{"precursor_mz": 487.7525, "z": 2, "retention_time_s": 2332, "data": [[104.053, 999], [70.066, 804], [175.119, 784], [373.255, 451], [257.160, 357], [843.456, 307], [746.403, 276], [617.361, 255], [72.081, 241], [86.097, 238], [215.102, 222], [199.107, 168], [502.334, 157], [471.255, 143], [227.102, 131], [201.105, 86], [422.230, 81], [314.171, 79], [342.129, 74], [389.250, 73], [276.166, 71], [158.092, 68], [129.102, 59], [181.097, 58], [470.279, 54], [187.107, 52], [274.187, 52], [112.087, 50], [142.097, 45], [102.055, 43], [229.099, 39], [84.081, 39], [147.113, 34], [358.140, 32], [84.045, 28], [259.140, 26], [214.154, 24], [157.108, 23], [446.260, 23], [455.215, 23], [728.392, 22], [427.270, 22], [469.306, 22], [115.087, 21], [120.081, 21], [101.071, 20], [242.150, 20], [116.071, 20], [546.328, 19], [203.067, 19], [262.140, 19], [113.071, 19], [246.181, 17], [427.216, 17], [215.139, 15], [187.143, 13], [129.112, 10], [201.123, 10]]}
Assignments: 175.119 = y1 | 276.166 = y2 | 389.250 = y3 | 502.334 = y4 | 617.361 = y5 | 746.403 = y6 | 843.456 = y7 | 422.230 = y7²⁺ | 229.099 = b2 | 358.140 = b3 | 157.108 = y1-H2O | 158.092 = y1-NH3 | 259.140 = y2-NH3 | 728.392 = y6-H2O | 201.105 = a2 | 187.143 = LT-CO internal | 199.107 = PE-CO internal | 215.139 = LT internal | 227.102 = PE internal | 342.129 = PED internal | 455.215 = PEDL internal | 70.066 = imm P | 84.045 = imm E-H2O | 86.097 = imm L/I | 102.055 = imm E | 104.053 = imm M | 112.087 = imm R-NH3 | 129.112 = imm R
Leading candidate: MPEDLLTR, probability 99%
PTMs: none
Formula: C41H71N11O14S
Mass error: +0.2 ppm
Intensity explained: 69%
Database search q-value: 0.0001
Taxon: Escherichia coli
Precursor neutral mass: 973.490 Da
Stretches of unproven order: none

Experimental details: The specimen is from Escherichia coli. Recorded for this sample: run type: fraction series; material: cells; pool: peptides of all growth temperatures (37°C and 42°C); extract: high pH reversed-phase peptide fraction. The sample was digested using trypsin. Run on Q Exactive.